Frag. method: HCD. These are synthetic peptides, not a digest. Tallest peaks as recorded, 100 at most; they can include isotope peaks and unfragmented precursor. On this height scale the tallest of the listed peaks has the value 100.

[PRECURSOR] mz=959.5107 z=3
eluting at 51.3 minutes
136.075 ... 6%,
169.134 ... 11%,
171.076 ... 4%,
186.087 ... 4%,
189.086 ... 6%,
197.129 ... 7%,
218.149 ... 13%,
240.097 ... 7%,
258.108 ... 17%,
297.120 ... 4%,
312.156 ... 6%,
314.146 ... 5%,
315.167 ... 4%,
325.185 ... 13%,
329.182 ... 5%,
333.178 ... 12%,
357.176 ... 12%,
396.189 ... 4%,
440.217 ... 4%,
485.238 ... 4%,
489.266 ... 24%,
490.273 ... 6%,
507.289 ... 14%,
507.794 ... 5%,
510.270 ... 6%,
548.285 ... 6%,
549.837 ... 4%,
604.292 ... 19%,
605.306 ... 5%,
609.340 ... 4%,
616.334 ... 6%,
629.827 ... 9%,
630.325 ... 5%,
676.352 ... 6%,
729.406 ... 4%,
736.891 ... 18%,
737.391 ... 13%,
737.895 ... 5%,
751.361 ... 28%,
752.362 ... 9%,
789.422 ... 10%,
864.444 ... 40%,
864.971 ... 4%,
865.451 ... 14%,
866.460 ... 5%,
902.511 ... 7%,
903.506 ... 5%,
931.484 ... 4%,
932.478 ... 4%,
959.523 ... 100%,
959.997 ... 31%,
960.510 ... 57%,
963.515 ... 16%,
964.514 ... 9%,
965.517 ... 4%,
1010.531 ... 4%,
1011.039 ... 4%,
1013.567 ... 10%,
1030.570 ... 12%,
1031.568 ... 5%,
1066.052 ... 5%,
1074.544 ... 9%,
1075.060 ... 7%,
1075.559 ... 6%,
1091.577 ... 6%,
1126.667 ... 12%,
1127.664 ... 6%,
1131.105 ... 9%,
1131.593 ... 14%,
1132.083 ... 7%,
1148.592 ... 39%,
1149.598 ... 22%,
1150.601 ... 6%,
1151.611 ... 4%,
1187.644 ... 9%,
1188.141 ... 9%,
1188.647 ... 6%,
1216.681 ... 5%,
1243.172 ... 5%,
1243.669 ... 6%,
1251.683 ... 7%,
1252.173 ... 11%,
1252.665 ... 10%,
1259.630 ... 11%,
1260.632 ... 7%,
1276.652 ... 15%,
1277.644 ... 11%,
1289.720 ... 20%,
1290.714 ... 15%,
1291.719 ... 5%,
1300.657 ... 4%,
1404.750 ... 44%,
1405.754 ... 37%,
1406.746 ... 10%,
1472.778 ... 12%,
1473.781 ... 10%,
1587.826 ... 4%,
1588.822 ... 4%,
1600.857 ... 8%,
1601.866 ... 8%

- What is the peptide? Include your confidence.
  STSVQLLQRLYDPVQGQVLFDGVDAK (confidence 0.99)

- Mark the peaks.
    136.075 imm Y
  169.134 PV-CO internal
  171.076 b2-H2O
  186.087 QG internal
  189.086 b2
  197.129 PV internal
  218.149 y2
  258.108 b3-H2O
  312.156 DPV internal
  314.146 QGQ internal
  315.167 y3-H2O
  325.185 PVQ internal
  333.178 y3
  357.176 b4-H2O
  440.217 DPVQ internal
  485.238 b5-H2O
  489.266 y5
  490.273 y5 isotope
  507.289 b9++
  507.794 b9++ isotope
  510.270 PVQGQ internal
  548.285 RLYD internal
  604.292 y6
  609.340 PVQGQV internal
  616.334 b6
  629.827 y12-H2O++
  630.325 y12-H2O++ isotope
  729.406 b7
  736.891 y14++
  737.391 y14++ isotope
  737.895 y14++ 2nd isotope
  751.361 y7
  752.362 y7 isotope
  864.444 y8
  864.971 b15++
  865.451 y8 isotope
  866.460 y8 2nd isotope
  932.478 y17++
  963.515 y9
  964.514 y9 isotope
  965.517 y9 2nd isotope
  1010.531 y18++
  1011.039 y18++ isotope
  1013.567 b9
  1066.052 y19-NH3++
  1074.544 y19++
  1091.577 y10
  1126.667 b10
  1127.664 b10 isotope
  1131.105 y20++
  1148.592 y11
  1149.598 y11 isotope
  1150.601 y11 2nd isotope
  1151.611 y11 3rd isotope
  1187.644 y21++
  1188.141 y21++ isotope
  1188.647 y21++ 2nd isotope
  1243.172 y22-NH3++
  1243.669 y22-NH3++ isotope
  1251.683 y22++
  1259.630 y12-NH3
  1260.632 y12-NH3 isotope
  1276.652 y12
  1289.720 b11
  1290.714 b11 isotope
  1291.719 b11 2nd isotope
  1404.750 b12
  1405.754 b12 isotope
  1406.746 b12 2nd isotope
  1472.778 y14
  1473.781 y14 isotope
  1587.826 y15
  1588.822 y15 isotope
  1600.857 b14
  1601.866 b14 isotope